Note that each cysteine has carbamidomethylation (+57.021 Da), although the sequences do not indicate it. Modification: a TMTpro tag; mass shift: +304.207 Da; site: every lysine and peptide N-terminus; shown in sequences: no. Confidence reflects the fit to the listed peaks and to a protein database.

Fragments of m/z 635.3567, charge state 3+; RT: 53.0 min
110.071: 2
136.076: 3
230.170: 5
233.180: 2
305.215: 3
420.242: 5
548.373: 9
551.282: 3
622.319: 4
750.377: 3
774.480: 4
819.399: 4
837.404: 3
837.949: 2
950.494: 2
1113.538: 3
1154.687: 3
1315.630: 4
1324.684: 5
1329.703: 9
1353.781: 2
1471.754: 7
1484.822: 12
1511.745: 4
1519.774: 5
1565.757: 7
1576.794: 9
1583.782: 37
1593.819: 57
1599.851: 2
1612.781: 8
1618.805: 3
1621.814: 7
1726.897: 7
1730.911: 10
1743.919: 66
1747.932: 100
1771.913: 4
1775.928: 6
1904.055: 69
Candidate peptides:
- DMAQSIYRPSK (prob. 0.90)
Formula: C71[13C]14H140N18[15N]4O24S
Calculated mass: 1903.0483 Da
Bonds covered: 6 of 10
Source protein: SNW domain-containing protein 1 (Snw1, D4A8G7)
Position in protein: 500-510
Taxon: Rattus norvegicus
Peak annotations:
immonium Y 136.076
whole tag 305.215
b1 420.242
b2 551.282
b3 622.319
b4 750.377
y4-17 774.480
b5-18 819.399
b5 837.404
b6 950.494
y7 1154.687
y9 1353.781
y10 1484.822
parent 1904.055

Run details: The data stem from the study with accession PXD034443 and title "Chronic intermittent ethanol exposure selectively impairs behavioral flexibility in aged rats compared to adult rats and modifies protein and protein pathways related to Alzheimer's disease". The sample originates from Rattus norvegicus. The sample: material: hippocampus; time: young adult (8 weeks old at start); tmt mix: ethanol gavage and water gavage rats; fraction: 9. Protein digestion was performed with trypsin. What were the spectra measured on? Q Exactive HF.